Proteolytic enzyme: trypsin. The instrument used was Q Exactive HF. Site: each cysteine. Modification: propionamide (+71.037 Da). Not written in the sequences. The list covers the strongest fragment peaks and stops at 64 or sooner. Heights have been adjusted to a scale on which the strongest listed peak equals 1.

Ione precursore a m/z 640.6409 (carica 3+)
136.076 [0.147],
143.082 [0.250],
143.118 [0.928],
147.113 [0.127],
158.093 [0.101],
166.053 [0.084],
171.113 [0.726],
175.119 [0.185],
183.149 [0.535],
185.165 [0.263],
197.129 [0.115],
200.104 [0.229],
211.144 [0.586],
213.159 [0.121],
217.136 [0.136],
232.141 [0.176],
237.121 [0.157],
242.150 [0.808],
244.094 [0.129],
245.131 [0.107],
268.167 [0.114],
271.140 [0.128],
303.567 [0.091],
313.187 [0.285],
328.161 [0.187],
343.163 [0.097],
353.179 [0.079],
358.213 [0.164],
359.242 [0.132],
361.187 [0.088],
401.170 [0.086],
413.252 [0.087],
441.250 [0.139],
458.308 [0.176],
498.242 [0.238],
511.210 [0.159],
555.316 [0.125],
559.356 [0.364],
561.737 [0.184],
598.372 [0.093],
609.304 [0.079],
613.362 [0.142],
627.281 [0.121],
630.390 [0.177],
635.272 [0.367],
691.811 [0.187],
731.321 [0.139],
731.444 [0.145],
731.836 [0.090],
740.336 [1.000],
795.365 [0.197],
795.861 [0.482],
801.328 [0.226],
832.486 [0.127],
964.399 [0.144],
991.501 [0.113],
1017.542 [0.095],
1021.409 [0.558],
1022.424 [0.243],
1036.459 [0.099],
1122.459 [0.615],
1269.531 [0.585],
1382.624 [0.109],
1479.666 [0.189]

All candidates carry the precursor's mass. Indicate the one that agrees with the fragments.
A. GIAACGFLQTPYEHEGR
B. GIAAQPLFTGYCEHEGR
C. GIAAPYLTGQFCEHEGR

Option B. Matched b and y ions: 8 for A, 22 for B and 10 for C.

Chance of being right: 99%
Ions assigned: imm. Y = 136.076, int AA = 143.082, a2 = 143.118, y1-NH3 = 158.093, b2 = 171.113, y1 = 175.119, int PL-CO = 183.149, int AQ = 200.104, int PL = 211.144, y2 = 232.141, b3 = 242.150, int AAQ = 271.140, b4 = 313.187, int PLF = 358.213, y3 = 361.187, y6(2+) = 401.170, a5 = 413.252, b5 = 441.250, y4 = 498.242, y8(2+) = 511.210, y9(2+) = 561.737, y5 = 627.281, y10(2+) = 635.272, y11(2+) = 691.811, y12(2+) = 740.336, y13-H2O(2+) = 795.365, y13-NH3(2+) = 795.861, y6 = 801.328, y7 = 964.399, y8 = 1021.409, y9 = 1122.459, y10 = 1269.531, y11 = 1382.624, y12 = 1479.666